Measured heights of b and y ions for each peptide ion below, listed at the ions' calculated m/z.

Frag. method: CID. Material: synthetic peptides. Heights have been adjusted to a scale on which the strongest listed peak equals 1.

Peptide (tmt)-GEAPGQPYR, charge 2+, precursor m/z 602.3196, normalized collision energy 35
{175.119, 0.05} "y1" | {287.192, 0.07} "b1" |
{338.182, 0.01} "y2" | {416.234, 0.51} "b2" |
{435.235, 0.16} "y3" | {459.227, 0.11} "y8^2+" |
{487.271, 0.60} "b3" | {563.294, 0.04} "y4" |
{584.324, 0.14} "b4" | {620.315, 0.06} "y5" |
{641.346, 0.11} "b5" | {717.368, 0.41} "y6" |
{769.404, 1.00} "b6" | {788.405, 0.51} "y7" |
{866.457, 0.02} "b7" | {917.448, 0.07} "y8" |
{1029.520, 0.21} "b8"

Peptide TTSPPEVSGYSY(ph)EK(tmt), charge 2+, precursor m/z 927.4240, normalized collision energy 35
{376.276, 0.02} "y1" | {505.318, 0.01} "y2" |
{712.351, 0.04} "b7" | {734.334, 0.04} "y10^2+" |
{748.348, 0.03} "y3" | {782.860, 1.00} "y11^2+" |
{799.383, 0.03} "b8" | {826.376, 0.27} "y12^2+" |
{835.380, 0.06} "y4" | {856.405, 0.02} "b9" |
{998.443, 0.03} "y5" | {1019.468, 0.02} "b10" |
{1055.465, 0.06} "y6" | {1142.497, 0.17} "y7" |
{1241.565, 0.04} "y8" | {1467.661, 0.02} "y10" |
{1478.572, 0.01} "b13"

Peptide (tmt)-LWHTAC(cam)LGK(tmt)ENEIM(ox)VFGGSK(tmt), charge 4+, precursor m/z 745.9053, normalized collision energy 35
{362.713, 0.06} "y5^2+" | {376.276, 0.20} "y1" |
{384.224, 0.02} "b4^2+" | {412.247, 0.02} "y6^2+" |
{419.742, 0.03} "b5^2+" | {463.308, 0.18} "y2" |
{485.765, 0.07} "y7^2+" | {499.758, 0.04} "b6^2+" |
{520.329, 0.36} "y3" | {542.307, 0.04} "y8^2+" |
{552.310, 0.03} "b10^3+" | {556.300, 0.07} "b7^2+" |
{577.351, 0.87} "y4" | {584.810, 0.03} "b8^2+" |
{590.324, 0.06} "b11^3+" | {624.010, 0.02} "y13^3+" |
{633.338, 0.30} "b12^3+" | {661.704, 0.06} "y14^3+" |
{666.393, 0.08} "b3" | {671.033, 0.49} "b13^3+" |
{715.048, 0.13} "y15^3+" | {720.044, 0.42} "b14^3+" |
{724.419, 0.56} "y5" | {738.727, 0.02} "y16^3+" |
{753.067, 0.87} "b15^3+" | {763.439, 0.03} "b9^2+" |
{767.440, 0.01} "b4" | {772.409, 0.02} "y17^3+" |
{802.090, 1.00} "b16^3+" | {821.097, 0.29} "b17^3+" |
{823.488, 0.13} "y6" | {827.961, 0.04} "b10^2+" |
{838.477, 0.02} "b5" | {840.104, 0.32} "b18^3+" |
{869.115, 0.32} "b19^3+" | {884.982, 0.06} "b11^2+" |
{907.000, 0.02} "y12^2+" | {935.511, 0.06} "y13^2+" |
{949.503, 0.13} "b12^2+" | {970.523, 0.09} "y7" |
{992.053, 0.02} "y14^2+" | {998.508, 0.02} "b6" |
{1006.045, 0.13} "b13^2+" | {1072.068, 0.04} "y15^2+" |
{1079.563, 0.12} "b14^2+" | {1083.607, 0.02} "y8" |
{1107.587, 0.02} "y16^2+" | {1129.097, 0.19} "b15^2+"

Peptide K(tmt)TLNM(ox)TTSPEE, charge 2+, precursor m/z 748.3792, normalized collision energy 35
{374.156, 0.56} "y3" | {459.313, 0.03} "b2" |
{461.188, 0.20} "y4" | {518.289, 0.06} "b7^2+" |
{561.805, 0.04} "b8^2+" | {562.235, 0.04} "y5" |
{572.397, 0.05} "b3" | {610.331, 0.05} "b9^2+" |
{663.283, 0.07} "y6" | {674.853, 0.33} "b10^2+" |
{686.440, 0.07} "b4" | {810.319, 0.03} "y7" |
{833.475, 0.06} "b5" | {924.362, 0.04} "y8" |
{934.523, 0.09} "b6" | {1035.571, 0.34} "b7" |
{1037.446, 0.02} "y9" | {1122.603, 1.00} "b8"

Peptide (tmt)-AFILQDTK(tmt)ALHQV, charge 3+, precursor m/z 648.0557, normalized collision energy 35
{246.145, 0.02} "y2" | {248.648, 0.02} "y4^2+" |
{301.207, 0.01} "b1" | {383.204, 0.09} "y3" |
{448.276, 0.02} "b2" | {496.288, 0.02} "y4" |
{513.319, 0.12} "y7^2+" | {561.360, 0.08} "b3" |
{570.832, 0.03} "y8^2+" | {634.862, 0.01} "y9^2+" |
{674.444, 0.05} "b4" | {688.421, 0.18} "b8^2+" |
{691.404, 0.01} "y10^2+" | {723.940, 0.39} "b9^2+" |
{747.946, 0.01} "y11^2+" | {780.482, 1.00} "b10^2+" |
{802.502, 0.02} "b5" | {821.480, 0.02} "y12^2+" |
{849.011, 0.42} "b11^2+" | {917.529, 0.13} "b6" |
{1140.657, 0.02} "y8"